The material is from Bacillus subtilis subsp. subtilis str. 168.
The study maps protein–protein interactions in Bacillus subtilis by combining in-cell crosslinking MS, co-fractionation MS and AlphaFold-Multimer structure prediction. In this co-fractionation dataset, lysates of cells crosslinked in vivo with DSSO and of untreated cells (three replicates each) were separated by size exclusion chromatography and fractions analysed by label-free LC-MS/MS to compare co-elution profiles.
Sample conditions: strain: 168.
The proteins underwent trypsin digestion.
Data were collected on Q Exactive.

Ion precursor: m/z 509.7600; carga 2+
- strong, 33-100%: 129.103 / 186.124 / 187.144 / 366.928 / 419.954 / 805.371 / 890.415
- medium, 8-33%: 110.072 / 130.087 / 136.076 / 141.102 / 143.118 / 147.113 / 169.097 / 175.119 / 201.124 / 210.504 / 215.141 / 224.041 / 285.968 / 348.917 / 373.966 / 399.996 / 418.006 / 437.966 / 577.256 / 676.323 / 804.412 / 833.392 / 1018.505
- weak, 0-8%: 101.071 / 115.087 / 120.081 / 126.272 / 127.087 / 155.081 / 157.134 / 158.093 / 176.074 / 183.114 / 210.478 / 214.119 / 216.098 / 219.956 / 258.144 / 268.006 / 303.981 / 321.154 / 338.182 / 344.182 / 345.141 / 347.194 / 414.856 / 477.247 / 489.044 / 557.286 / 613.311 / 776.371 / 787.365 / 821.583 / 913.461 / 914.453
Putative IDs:
* KGGYFQYR (0.99)
Elemental formula: C48H67N13O12 | Calculated monoisotopic mass: 1017.5032 Da | Bonds covered: 6 of 7 | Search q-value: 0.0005 | From protein: Uncharacterized protein YwgA (ywgA, P71046) | Residues: 74-81 | Measured neutral mass: 1017.505 Da | Order not shown by the fragments: F5-Q6
Fragment ions: 101.071 = imm Q | 120.081 = imm F | 136.076 = imm Y | 158.093 = y1-NH3+ | 169.097 = b2-NH3+ | 175.119 = y1+ | 186.124 = b2+ | 321.154 = y2-NH3+ | 338.182 = y2+ | 613.311 = y4+ | 776.371 = y5+ | 833.392 = y6+ | 890.415 = y7+ | 1018.505 = precursor+